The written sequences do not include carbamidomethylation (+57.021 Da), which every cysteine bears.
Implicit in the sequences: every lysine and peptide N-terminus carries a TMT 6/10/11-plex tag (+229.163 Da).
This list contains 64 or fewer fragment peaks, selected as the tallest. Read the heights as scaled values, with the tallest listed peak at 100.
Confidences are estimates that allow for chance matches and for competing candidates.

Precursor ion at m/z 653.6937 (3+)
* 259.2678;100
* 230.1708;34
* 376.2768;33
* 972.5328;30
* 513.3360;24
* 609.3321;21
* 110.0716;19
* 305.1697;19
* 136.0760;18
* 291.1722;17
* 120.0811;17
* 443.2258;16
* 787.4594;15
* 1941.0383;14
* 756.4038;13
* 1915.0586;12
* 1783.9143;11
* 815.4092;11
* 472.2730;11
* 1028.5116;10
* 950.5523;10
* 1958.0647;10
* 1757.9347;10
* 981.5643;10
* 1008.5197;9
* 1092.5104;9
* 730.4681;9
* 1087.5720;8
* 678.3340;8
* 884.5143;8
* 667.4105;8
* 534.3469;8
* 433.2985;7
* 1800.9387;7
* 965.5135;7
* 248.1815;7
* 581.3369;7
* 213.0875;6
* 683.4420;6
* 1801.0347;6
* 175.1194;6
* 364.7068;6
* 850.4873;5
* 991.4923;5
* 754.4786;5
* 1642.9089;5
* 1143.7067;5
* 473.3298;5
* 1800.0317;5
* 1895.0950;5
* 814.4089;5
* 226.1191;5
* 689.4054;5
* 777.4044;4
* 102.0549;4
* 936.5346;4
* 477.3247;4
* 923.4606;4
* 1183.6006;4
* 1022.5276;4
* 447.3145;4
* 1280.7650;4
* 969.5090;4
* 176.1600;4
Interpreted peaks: 376.2768 y1 +K, 513.3360 y2 +H, 683.4420 y4 +GI, 754.4786 y5 +A, 678.3340 b4, 777.4044 b5 +V, 1092.5104 b8 +EAD, 1028.5116 b8-CH4SO, 102.0549 immonium E, 110.0716 immonium H, 230.1708 intact tag
Rank 1: TAM(ox)EVEADIAGIHK [99%]
Mods: oxidation on M3
Formula: C79[13C]8H145N19[15N]2O27S
Share of listed intensity explained: 22%
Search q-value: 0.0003
Protein: Uncharacterized protein YnbB (ynbB, P94479)
Taxon: Bacillus subtilis
Observed mass: 1958.059 Da
Order taken from the database: T1-E4, E6-D8, G11-I12

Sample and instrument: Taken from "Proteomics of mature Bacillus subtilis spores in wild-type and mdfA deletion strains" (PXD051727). The sample material stems from Bacillus subtilis PY79. Conditions of this sample: strain: PY79; material: mature spores; extract: high pH reversed-phase peptide fraction; fraction: 2. Protein digestion was performed with trypsin. Which instrument? Orbitrap Fusion.